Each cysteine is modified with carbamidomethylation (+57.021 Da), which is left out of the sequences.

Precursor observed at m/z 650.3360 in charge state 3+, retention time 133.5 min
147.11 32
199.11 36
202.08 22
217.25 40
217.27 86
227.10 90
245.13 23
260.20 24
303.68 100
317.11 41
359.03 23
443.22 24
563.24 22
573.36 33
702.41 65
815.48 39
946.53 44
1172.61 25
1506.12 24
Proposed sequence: SNDFVLTPEMLEEAILK (0.99)
Modifications: none
Molecular formula: C87H141N19O29S
Calculated monoisotopic mass: 1947.9863 Da
Precursor error: -0.1 ppm
Explained intensity: 63%
Bonds covered: 10 of 16
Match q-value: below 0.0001
Organism: Streptococcus mutans
Order not shown by the fragments: S1-N2, F4-V5, L6-T7, P8-E9, E13-I15
Matched peaks:
- 147.11: y1+
- 199.11: internal-TP
- 202.08: b2+
- 227.10: internal-PE
- 245.13: internal-ML
- 260.20: y2+
- 317.11: b3+
- 563.24: b5+
- 573.36: y5+
- 702.41: y6+
- 815.48: y7+
- 946.53: y8+
- 1172.61: y10+

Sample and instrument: Sample from Streptococcus mutans serotype C. Recorded for this sample: material: cytoplasmic membrane; medium: Terleckyj defined medium; genotype: wild type. Proteolytic enzyme: trypsin. Acquisition instrument: Q Exactive HF.